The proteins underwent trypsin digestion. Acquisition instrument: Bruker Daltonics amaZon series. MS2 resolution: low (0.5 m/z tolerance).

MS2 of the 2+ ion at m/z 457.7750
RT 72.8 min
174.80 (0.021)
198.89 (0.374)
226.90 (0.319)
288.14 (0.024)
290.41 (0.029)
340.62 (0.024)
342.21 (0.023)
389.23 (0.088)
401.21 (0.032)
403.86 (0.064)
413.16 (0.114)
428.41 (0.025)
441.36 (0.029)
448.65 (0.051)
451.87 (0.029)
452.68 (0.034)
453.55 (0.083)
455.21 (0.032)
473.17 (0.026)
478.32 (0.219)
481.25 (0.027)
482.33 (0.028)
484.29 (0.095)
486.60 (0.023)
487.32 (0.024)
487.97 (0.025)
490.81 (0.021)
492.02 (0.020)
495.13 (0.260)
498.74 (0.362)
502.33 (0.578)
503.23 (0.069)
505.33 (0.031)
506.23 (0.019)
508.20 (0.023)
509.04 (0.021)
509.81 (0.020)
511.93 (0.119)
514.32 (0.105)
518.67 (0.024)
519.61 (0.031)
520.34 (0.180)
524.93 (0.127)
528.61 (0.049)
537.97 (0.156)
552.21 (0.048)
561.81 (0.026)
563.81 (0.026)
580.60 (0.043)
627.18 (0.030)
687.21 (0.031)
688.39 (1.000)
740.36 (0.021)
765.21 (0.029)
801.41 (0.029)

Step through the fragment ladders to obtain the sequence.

The precursor m/z of 457.7750 at charge 2+ translates to a neutral mass of 913.535 Da.

The y series is read from the C-terminus and starts from water plus a proton (19.018):
y2 288.14: +269.12 = a gap, perhaps L/I + R
y3 389.23: +101.09 = T
y4 502.33: +113.10 = L/I
y ion 688.39: +186.06 = a gap, perhaps W, or A + D, or E + G, or S + V
y ion 801.41: +113.02 = L/I
The whole peptide (MH+) lies 113.13 above the last y ion, matching L/I

b ions: N-terminus first, starting mass one proton (1.007):
b ion 413.16: +412.15 = a gap that this step does not resolve
b ion 740.36: +327.20 = a gap that this step does not resolve
MH+ minus water minus the last b ion: 156.17 = R

b 740.36 plus y 288.14 differs from the neutral mass plus two protons by 112.95 = L/I

That gives LL[gap 186.06]LTLR; these steps do not settle the rest. Each L may be isoleucine.

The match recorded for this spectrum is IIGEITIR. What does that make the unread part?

186.06: GE, 186.064 by calculation
Total: 913.560 Da calculated, 913.535 Da from the precursor.

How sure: very strong
Assigned peaks: y2 at 288.14; y3 at 389.23; y4 at 502.33; y6 at 688.39; y7 at 801.41; y7^2 at 401.21; b4 at 413.16; b7 at 740.36; y4-H2O at 484.29; b5-H2O at 508.20; y4 13C at 503.23